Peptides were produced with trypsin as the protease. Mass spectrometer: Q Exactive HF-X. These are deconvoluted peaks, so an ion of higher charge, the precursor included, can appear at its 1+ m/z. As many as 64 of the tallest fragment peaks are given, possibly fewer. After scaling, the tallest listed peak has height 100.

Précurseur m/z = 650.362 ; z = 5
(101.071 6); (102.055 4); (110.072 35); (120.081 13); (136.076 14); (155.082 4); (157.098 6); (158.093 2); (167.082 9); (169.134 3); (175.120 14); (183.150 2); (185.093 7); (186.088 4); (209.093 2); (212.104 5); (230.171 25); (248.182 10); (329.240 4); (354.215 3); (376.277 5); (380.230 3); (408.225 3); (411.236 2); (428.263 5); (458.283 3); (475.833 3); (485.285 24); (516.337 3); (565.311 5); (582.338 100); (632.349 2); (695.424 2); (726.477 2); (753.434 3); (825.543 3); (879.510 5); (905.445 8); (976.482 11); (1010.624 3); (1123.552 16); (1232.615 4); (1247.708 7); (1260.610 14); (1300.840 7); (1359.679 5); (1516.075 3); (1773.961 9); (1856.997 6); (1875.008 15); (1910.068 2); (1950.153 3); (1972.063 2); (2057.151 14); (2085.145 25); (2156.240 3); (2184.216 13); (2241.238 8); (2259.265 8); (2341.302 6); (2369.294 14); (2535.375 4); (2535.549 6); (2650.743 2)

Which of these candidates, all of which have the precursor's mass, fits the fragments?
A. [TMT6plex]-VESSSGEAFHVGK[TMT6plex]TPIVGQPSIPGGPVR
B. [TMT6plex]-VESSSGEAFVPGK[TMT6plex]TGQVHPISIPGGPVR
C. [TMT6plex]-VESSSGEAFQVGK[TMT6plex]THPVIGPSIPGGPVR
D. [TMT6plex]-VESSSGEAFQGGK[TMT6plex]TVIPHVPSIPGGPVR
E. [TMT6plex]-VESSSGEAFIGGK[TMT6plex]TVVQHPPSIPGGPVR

[TMT6plex]-VESSSGEAFHVGK[TMT6plex]TPIVGQPSIPGGPVR, choice A. Matched b and y ions per candidate: 21 for A, 11 for B, 13 for C, 13 for D and 13 for E.

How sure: confident, 99%
Explained peaks:
ion	m/z
Imm-Q	101.07
Imm-E	102.06
Imm-H	110.07
Imm-F	120.08
internal PG	155.08
internal VG	157.10
y1-NH3	158.09
internal PS-H2O	167.08
y1	175.12
internal PS	185.09
internal GQ	186.09
internal PGG	212.10
whole tag	230.17
b1	329.24
y3-NH3	354.22
internal PGGPV	408.23
y4-NH3	411.24
y4	428.26
b2	458.28
y5	485.29
internal GK[TMT6plex]T	516.34
y6-NH3	565.31
y6	582.34
b4	632.35
y7	695.42
y9	879.51
b7	905.45
b8	976.48
b9	1123.55
a10	1232.62
b10	1260.61
b11	1359.68
b13	1773.96
b14-H2O	1857.00
b14	1875.01
b15	1972.06
a16	2057.15
b16	2085.15
b17	2184.22
b18	2241.24
a19	2341.30
b19	2369.29
b21-H2O	2535.38